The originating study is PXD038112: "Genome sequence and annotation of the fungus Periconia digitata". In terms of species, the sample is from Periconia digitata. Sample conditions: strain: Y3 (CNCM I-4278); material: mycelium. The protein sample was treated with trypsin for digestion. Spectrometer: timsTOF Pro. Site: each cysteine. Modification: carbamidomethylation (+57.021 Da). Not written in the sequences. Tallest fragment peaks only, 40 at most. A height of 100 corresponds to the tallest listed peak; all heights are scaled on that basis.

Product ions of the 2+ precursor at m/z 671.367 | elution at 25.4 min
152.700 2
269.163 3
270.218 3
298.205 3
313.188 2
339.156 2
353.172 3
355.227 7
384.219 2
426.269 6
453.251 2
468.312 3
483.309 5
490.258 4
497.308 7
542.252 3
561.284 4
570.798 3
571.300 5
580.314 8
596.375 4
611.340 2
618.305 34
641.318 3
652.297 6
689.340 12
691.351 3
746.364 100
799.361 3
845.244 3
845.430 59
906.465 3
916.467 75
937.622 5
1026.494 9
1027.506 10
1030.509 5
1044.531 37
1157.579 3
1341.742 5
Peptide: ALLQAVGAGADVEK, 0.99
Modifications: none; Formula: C58H100N16O20; Calculated mass: 1340.7300 Da; Intensity explained: 78%; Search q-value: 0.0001; From protein: Large ribosomal subunit protein uL4 C-terminal domain-containing protein (PDIGIT_LOCUS6252, A0A9W4XLS6); Species: Periconia digitata; Stretches of unproven order: A1-L3, A10-K14
Assigned peaks: y_5 at 561.284 | y_6 at 618.305 | y_7 at 689.340 | y_8 at 746.364 | y_9 at 845.430 | y_10 at 916.467 | y_11 at 1044.531 | b_4 at 426.269 | b_5 at 497.308 | b_6 at 596.375 | y_11-NH3 at 1027.506 | y_12-NH3^2 at 570.798 | a_3 at 270.218 | LQA internal at 313.188